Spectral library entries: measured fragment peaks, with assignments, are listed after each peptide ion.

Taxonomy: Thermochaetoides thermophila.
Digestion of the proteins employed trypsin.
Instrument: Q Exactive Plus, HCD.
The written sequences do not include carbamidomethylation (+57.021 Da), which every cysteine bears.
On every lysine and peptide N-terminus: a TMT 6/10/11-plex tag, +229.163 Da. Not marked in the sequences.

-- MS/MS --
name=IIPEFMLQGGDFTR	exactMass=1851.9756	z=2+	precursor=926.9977
m/e	rel. int.	label
110.071	112
120.080	228	imm F
136.075	198
159.091	131
169.133	106
173.149	81
173.461	319
173.471	756
175.118	155	y1
183.149	191
211.144	123
227.102	85
230.170	1000	intact tag
248.180	520
294.181	181
315.258	407	a1
342.269	84
343.253	846	b1
358.228	143
374.169	95	int PEF
376.275	474
399.124	124
400.254	153
423.235	246	y3
428.306	245
428.343	218	a2
429.767	108
447.312	143
456.337	772	b2
471.312	98
500.268	192
562.188	128
652.301	84	y6
656.453	121
682.432	98	b4
688.423	89
711.435	108
769.538	95
801.503	147	a5
824.513	83
829.499	112	b5
836.429	92
858.526	159
893.454	132
897.597	99
901.575	88
918.493	118
929.563	612
961.543	87
1011.640	139
1097.579	103
1139.701	87
1171.554	157	y10
1196.635	89
1240.750	187
1383.725	121
1397.649	959	y12
1496.800	109
1510.724	235	y13
1511.742	260
1695.856	181
1696.889	111
1697.891	199
1698.894	269
Est. probability: 0.90

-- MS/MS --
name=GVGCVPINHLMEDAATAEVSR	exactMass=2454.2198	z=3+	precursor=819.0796
m/e	rel. int.	label
110.071	539	imm H
173.466	88
175.119	95	y1
183.149	57	int PI-CO
211.144	46	int PI
223.155	63	int HL-CO
224.114	75	int NH-CO
230.170	121	intact tag
235.082	43
248.180	152
251.150	57	int HL
252.109	103	int NH
325.186	177	int PIN
351.693	61
361.219	78	y3
365.193	46	int INH
376.276	44
386.260	52	b2
400.219	70
443.279	40	b3
445.219	46
512.303	66
559.802	90
560.314	100
561.296	46	y5
568.314	179
573.799	54	b9-NH3(2+)
575.317	85	a4
582.312	433	b9(2+)
603.311	387	b4
611.370	38
616.343	39
624.856	44
630.343	55	b10-NH3(2+)
638.855	151	b10(2+)
662.346	87	y6
674.385	235	a5
702.380	1000	b5
705.729	57
715.339	60	y13(2+)
733.383	142	y7
797.475	81
799.433	48	b6
804.419	352	y8
810.466	43
813.404	95	prec-NH3(3+)
826.410	86	b13(2+)
826.911	117	b13(2+)+i
861.930	56	b14(2+)
877.427	52	y16(2+)
884.520	67	a7
897.943	42
912.517	260	b7
919.447	251	y9
929.546	53
998.563	59	a8
1026.559	605	b8
1030.476	47	y10-H2O
1048.490	348	y10
1179.529	816	y11
1292.614	350	y12
1429.674	49	y13
1430.672	61	y13+i
1544.726	42
Est. probability: 0.99